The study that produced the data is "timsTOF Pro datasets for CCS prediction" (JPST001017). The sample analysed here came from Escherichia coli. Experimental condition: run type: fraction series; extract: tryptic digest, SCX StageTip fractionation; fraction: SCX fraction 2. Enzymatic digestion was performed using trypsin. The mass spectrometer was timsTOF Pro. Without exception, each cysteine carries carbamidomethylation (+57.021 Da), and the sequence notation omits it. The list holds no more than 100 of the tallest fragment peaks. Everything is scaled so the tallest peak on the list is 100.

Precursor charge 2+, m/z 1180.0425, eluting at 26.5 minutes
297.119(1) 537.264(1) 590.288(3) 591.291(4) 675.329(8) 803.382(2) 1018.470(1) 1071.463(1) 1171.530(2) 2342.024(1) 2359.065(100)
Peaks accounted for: 675.329: y6, 803.382: y7, 1018.470: y10, 1071.463: b10, 1171.530: parent-17^2, 2359.065: parent
Candidates:
#1 AQEVTADNNQQAASGAQPEQSKS | 60%
Measured neutral mass: 2358.070 Da